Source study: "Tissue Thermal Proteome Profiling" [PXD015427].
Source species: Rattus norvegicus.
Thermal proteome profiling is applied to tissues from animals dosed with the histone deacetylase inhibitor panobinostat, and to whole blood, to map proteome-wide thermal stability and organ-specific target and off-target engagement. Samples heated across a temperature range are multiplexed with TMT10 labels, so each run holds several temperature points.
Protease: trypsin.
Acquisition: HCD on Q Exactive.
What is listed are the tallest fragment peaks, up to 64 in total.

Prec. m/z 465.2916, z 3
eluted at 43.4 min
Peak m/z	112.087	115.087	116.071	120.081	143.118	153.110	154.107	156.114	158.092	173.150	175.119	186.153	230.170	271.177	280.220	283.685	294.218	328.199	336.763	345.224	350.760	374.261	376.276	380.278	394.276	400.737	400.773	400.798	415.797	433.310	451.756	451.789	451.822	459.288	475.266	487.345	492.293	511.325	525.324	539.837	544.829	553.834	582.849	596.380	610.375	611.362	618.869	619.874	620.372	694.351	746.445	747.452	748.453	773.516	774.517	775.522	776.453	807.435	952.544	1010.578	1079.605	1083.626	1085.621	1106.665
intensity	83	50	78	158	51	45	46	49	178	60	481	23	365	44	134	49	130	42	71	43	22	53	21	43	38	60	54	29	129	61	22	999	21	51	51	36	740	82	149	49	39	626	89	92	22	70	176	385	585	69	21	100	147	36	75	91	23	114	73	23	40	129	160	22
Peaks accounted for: [(175.119, "y1 +R"), (345.224, "y3 +GI"), (492.293, "y4 +F"), (694.351, "y6 +SD"), (807.435, "y7 +L"), (294.218, "b1 2+ +(tmt)-K(tmt)"), (350.760, "b2 2+ +L"), (394.276, "b3 2+ +S"), (451.789, "b4 2+ +D"), (525.324, "b5 2+ +F"), (1106.665, "b6 +G"), (553.834, "b6 2+"), (610.375, "b7 2+ +I"), (158.092, "y1-NH3"), (271.177, "y2-NH3"), (328.199, "y3-NH3"), (475.266, "y4-NH3"), (544.829, "b6-H2O 2+"), (459.288, "prec-H2O 3+"), (112.087, "imm. R-NH3"), (120.081, "imm. F"), (230.170, "intact tag")]
What it could be:
- (tmt)-K(tmt)LSDFGIR [99%]
Elemental formula: C58[13C]8H110N14[15N]2O16; Monoisotopic mass: 1392.8495 Da; Share of listed intensity explained: 55%; Organism: Rattus norvegicus; Stretches of unproven order: none